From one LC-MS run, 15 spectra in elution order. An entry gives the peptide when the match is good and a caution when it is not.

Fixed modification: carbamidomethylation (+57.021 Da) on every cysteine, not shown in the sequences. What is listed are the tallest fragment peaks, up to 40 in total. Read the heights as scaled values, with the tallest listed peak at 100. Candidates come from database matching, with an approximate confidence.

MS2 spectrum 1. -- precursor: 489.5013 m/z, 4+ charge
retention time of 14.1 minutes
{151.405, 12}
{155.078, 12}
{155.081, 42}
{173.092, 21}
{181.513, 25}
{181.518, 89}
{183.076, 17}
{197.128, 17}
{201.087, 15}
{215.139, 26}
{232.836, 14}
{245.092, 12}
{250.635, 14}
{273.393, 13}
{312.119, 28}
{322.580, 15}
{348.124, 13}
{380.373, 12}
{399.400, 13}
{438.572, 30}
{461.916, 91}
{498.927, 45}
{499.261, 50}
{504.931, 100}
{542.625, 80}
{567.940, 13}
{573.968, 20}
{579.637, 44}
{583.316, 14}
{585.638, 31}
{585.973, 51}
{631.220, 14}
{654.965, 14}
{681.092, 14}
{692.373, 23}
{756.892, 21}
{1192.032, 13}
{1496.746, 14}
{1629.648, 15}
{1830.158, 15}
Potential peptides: no confident match

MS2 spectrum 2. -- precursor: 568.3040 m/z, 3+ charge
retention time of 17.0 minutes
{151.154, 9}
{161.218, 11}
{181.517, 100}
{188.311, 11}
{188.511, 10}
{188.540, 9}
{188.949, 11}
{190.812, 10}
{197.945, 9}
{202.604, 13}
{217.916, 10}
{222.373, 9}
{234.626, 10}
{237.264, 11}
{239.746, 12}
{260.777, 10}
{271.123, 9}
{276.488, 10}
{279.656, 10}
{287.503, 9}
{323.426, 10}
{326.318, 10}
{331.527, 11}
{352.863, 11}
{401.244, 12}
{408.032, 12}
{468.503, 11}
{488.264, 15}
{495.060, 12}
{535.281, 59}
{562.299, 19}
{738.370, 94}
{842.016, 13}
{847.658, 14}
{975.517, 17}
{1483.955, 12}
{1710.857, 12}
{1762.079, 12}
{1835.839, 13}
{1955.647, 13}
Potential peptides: {"VKEEEISGIKQEASR": 0.45, "none of these": 0.55}
Peaks accounted for: b(4)-H2O^2 234.63 | y(9)^2 488.26 | y(14)^3 535.28 | p-H2O^3 562.30 | y(13)^2 738.37 | y(9) 975.52

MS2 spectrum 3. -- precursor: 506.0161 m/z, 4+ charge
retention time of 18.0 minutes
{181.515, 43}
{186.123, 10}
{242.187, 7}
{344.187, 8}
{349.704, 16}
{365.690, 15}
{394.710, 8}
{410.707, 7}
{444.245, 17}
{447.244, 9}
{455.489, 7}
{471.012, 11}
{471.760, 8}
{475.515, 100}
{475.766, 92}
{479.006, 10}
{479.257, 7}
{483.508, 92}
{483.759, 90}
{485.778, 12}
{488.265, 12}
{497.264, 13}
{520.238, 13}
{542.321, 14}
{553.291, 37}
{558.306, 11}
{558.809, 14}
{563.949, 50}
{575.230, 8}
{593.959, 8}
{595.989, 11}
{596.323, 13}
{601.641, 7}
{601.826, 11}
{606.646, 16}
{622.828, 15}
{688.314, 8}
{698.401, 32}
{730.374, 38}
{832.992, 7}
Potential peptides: no peptide assigned

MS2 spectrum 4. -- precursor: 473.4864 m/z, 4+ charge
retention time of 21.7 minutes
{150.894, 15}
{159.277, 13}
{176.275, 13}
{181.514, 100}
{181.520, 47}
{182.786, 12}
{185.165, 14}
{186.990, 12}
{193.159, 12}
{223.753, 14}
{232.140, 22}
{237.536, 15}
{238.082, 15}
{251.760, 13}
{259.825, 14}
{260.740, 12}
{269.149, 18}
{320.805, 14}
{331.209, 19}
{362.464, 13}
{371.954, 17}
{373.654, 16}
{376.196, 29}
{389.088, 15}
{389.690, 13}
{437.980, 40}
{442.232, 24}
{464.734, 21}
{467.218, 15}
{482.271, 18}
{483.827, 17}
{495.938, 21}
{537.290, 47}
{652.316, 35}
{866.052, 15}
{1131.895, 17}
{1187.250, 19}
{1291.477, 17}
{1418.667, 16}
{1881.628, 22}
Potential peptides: no reliable match

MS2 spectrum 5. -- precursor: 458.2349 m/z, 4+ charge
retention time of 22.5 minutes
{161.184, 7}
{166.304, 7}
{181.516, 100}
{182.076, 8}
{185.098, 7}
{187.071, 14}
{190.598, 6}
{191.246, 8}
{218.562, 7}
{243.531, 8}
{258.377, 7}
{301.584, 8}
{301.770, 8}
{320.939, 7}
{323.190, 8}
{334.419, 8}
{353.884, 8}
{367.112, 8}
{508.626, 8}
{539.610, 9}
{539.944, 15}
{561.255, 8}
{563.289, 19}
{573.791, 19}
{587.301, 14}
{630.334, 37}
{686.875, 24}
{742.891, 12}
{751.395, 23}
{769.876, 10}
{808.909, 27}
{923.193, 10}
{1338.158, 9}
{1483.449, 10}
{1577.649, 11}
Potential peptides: {"AAADELLRQEEAEKEK": 0.90}
Peaks accounted for: y(13)^3 539.61 | y(13)^3 M+1 539.94 | y(14)^3 563.29 | y(9)^2 573.79 | y(5)-NH3 587.30 | y(10)^2 630.33 | y(11)^2 686.88 | y(12)-NH3^2 742.89 | y(12)^2 751.40 | y(13)^2 808.91

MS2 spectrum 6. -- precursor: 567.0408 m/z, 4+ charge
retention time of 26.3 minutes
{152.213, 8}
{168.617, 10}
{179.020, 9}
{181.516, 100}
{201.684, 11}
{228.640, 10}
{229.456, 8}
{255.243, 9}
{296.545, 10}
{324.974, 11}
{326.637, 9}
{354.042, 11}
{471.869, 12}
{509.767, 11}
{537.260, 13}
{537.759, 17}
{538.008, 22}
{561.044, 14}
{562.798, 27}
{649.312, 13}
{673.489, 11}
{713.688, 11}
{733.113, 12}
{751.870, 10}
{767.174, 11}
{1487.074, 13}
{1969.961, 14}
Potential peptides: unassigned

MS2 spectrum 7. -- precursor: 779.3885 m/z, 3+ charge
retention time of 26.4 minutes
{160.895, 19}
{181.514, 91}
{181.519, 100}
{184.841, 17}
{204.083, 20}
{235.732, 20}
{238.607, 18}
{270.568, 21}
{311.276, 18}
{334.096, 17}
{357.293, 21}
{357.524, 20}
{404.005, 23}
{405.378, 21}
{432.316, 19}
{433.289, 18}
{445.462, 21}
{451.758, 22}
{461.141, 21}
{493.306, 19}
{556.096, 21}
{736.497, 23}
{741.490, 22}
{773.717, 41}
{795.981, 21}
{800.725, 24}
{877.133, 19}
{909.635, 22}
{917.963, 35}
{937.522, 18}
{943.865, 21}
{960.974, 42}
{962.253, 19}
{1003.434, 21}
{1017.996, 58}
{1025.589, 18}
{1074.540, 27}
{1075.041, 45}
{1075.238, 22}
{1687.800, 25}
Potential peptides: {"STLNSAQSTVFSKGPAHYSPEK": 0.60, "none of these": 0.40}
Peaks accounted for: p-NH3^3 773.72 | y(18)^2 960.97 | y(19)^2 1018.00 | y(20)^2 1074.54 | y(20)^2 M+1 1075.04

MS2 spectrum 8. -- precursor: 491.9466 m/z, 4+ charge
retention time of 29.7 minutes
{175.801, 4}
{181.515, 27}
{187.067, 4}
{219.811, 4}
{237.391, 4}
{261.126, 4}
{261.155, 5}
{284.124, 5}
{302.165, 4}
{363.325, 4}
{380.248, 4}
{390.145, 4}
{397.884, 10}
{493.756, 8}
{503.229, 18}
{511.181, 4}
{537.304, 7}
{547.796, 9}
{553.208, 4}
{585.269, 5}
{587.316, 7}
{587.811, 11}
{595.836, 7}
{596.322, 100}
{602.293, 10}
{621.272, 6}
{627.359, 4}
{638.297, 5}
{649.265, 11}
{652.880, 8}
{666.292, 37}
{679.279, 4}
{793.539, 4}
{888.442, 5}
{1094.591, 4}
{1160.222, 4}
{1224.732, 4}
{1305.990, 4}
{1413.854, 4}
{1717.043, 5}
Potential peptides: unknown

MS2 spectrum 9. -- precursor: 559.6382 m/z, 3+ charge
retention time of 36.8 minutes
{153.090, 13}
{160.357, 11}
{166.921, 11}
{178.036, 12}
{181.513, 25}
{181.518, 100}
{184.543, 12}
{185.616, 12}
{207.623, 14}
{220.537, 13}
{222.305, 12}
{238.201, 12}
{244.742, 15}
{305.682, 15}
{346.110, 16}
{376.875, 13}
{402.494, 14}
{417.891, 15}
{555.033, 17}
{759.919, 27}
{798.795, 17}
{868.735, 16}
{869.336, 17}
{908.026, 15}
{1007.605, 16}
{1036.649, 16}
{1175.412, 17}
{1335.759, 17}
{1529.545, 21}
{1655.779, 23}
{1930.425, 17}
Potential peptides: unidentified

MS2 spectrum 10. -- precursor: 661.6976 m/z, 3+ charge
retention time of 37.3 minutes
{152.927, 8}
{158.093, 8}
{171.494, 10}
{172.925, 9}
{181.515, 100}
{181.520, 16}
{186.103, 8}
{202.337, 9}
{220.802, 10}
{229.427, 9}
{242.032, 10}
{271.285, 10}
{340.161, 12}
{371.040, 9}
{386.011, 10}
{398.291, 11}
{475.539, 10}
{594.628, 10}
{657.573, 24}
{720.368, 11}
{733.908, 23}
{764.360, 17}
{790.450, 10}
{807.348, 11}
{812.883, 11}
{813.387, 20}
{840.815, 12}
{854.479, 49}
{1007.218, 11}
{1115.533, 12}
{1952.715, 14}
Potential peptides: {"FQQLAAGAREPAQVEVLR": 0.60, "none of these": 0.40}
Peaks accounted for: y(1)-NH3 158.09 | y(14)^2 733.91 | y(15)^2 790.45 | y(16)^2 854.48

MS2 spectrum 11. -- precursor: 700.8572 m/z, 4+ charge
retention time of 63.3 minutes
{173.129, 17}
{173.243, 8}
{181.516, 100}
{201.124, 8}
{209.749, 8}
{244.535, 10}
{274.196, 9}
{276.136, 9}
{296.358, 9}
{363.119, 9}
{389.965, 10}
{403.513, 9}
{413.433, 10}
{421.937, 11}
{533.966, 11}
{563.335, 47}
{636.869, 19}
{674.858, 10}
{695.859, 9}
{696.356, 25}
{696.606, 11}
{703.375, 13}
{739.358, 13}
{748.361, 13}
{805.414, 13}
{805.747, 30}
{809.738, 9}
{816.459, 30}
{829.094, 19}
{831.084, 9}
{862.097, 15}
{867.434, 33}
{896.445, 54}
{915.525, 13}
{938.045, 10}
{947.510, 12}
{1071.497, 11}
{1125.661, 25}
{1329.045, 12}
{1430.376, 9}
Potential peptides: no confident match

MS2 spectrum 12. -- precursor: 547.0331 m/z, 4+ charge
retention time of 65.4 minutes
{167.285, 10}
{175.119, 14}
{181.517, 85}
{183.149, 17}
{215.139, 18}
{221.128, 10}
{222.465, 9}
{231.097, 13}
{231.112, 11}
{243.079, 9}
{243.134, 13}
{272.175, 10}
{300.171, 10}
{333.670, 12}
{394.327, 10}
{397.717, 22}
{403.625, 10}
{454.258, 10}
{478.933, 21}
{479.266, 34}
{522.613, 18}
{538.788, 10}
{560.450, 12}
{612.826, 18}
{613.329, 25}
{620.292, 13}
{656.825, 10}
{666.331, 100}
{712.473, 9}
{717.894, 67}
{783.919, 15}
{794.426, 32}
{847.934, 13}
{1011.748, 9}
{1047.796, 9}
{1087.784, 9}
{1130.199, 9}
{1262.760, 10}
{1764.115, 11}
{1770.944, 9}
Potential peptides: unidentified

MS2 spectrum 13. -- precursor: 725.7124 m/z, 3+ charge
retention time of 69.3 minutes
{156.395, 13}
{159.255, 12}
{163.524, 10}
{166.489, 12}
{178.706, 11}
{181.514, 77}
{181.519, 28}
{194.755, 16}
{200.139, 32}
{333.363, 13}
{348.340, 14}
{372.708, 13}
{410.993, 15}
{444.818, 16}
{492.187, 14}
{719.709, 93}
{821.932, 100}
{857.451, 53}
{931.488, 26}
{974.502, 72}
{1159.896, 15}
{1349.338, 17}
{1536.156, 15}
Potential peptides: {"QVSFAPSQLIIDEMGRVER": 0.60, "none of these": 0.40}
Peaks accounted for: a(2) 200.14 | p-H2O^3 719.71 | y(14)^2 821.93 | y(15)^2 857.45 | y(17)^2 974.50

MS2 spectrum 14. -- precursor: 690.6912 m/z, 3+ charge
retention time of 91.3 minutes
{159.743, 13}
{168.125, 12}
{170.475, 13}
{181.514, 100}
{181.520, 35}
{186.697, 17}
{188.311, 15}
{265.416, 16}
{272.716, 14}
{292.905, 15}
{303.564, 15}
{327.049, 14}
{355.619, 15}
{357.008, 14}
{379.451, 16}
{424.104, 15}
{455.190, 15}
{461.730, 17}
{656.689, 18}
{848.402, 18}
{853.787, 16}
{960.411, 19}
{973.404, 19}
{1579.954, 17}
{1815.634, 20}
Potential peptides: unassigned

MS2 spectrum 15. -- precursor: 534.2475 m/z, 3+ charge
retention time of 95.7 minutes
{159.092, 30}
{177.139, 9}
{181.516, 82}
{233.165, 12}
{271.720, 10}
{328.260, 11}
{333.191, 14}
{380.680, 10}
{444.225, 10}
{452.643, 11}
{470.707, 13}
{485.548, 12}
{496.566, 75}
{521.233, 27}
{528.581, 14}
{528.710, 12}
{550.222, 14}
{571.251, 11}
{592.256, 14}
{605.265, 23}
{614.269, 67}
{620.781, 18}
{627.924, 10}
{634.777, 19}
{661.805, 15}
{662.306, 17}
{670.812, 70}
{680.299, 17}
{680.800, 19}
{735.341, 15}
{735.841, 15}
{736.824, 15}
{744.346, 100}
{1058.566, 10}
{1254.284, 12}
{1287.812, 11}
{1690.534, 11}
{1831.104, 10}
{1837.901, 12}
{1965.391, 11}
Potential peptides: unidentified

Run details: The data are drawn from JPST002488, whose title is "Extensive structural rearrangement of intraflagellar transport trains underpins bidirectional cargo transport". Sample from Chlamydomonas reinhardtii. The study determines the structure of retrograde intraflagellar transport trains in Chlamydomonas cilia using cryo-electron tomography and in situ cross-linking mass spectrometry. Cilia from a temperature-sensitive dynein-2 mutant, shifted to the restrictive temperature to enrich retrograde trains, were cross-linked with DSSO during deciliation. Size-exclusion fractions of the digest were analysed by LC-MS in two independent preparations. The sample: strain: CC-4422 (dhc1b-3, mt+); genotype: dhc1b-3 temperature-sensitive dynein-2 heavy chain mutant; material: cilia; treatment: 34 °C for 10 hours, in situ DSSO cross-linking; medium: Tris-acetate-phosphate (TAP); extract: DSSO cross-linked peptides, size exclusion chromatography fraction; fraction: SEC C4. The protease here was trypsin. Acquired on Orbitrap Eclipse.